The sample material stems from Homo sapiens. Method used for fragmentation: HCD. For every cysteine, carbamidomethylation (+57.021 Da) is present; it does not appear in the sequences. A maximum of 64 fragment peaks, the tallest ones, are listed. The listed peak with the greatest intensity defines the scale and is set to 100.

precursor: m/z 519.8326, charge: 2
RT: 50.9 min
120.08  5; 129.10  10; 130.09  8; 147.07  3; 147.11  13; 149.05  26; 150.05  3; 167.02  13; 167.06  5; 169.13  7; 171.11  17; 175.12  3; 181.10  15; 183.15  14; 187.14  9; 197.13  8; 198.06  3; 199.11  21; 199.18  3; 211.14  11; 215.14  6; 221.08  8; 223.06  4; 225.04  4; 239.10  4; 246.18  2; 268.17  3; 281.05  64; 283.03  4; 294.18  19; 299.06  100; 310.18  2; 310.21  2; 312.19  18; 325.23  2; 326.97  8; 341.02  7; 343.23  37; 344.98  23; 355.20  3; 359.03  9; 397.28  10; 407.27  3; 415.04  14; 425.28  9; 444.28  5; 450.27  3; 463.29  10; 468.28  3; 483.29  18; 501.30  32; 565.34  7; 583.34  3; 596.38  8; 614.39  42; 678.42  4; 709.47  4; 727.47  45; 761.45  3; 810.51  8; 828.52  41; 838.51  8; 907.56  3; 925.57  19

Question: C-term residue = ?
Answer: Lysine [K].

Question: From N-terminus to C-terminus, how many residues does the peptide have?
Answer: A total of 10 residues.

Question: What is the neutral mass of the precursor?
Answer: The value is 1037.651 Da, the product of (m/z − 1.00728) and 2.

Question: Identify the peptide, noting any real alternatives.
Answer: IPTLIGTPVK
Match probability: 99%
Alternatives: none found

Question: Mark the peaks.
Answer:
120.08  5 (?); 129.10  10 (y1-H2O); 130.09  8 (y1-NH3); 147.07  3 (?); 147.11  13 (y1); 149.05  26 (?); 150.05  3 (?); 167.02  13 (?); 167.06  5 (?); 169.13  7 (int PV-CO); 171.11  17 (int IG); 175.12  3 (?); 181.10  15 (int PT-H2O); 183.15  14 (a2); 187.14  9 (int TL-CO); 197.13  8 (int PV); 198.06  3 (?); 199.11  21 (int PT); 199.18  3 (?); 211.14  11 (b2); 215.14  6 (int TL); 221.08  8 (?); 223.06  4 (?); 225.04  4 (?); 239.10  4 (?); 246.18  2 (y2); 268.17  3 (?); 281.05  64 (?); 283.03  4 (?); 294.18  19 (b3-H2O); 299.06  100 (?); 310.18  2 (?); 310.21  2 (?); 312.19  18 (b3); 325.23  2 (y3-H2O); 326.97  8 (?); 341.02  7 (?); 343.23  37 (y3); 344.98  23 (?); 355.20  3 (int GTPV); 359.03  9 (?); 397.28  10 (a4); 407.27  3 (b4-H2O); 415.04  14 (?); 425.28  9 (b4); 444.28  5 (y4); 450.27  3 (?); 463.29  10 (y9²⁺); 468.28  3 (?); 483.29  18 (y5-H2O); 501.30  32 (y5); 565.34  7 (?); 583.34  3 (int PTLIGT); 596.38  8 (y6-H2O); 614.39  42 (y6); 678.42  4 (b7-H2O); 709.47  4 (y7-H2O); 727.47  45 (y7); 761.45  3 (?); 810.51  8 (y8-H2O); 828.52  41 (y8); 838.51  8 (?); 907.56  3 (y9-H2O); 925.57  19 (y9)

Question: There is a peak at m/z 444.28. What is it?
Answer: The peak at m/z 444.28 comes from y4, that is, the last 4 residues (TPVK), charge 1+.

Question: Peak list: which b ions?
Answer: b2, b3 and b4.